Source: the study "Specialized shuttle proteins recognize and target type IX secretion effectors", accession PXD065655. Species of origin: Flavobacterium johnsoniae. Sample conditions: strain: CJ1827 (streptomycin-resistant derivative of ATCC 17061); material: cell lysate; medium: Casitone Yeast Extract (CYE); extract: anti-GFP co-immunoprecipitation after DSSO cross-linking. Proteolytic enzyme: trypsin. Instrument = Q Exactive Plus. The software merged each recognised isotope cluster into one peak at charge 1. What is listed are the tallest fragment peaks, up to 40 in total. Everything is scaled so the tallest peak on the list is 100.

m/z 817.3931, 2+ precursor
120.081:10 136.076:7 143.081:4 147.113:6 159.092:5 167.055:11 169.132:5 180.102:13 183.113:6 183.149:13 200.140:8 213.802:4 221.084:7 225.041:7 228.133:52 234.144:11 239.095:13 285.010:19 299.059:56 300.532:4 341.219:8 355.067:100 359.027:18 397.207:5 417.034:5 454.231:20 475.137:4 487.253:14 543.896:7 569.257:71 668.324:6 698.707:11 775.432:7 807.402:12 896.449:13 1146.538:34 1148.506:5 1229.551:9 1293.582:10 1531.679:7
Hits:
#1 INIM[+15.9949]SYDLVN[+0.9840]GYSK	0.99
Chemical formula: C72H112N16O25S
Theoretical neutral mass: 1632.7705 Da
Error: +0.7 ppm
Explained intensity: 40%
Source protein: chitinase (SAMN05444388_102313, A0A1M5IZ07)
Protein positions: 200-213
Protein's organism: Flavobacterium johnsoniae
Observed mass: 1632.772 Da
Ion assignments: {"immonium Y": 136.076, "y1": 147.113, "a2": 200.140, "b2": 228.133, "y2": 234.144, "b3": 341.219, "y3": 397.207, "y4": 454.231, "y5": 569.257, "y6": 668.324, "y8": 896.449, "y10": 1146.538, "y11": 1293.582}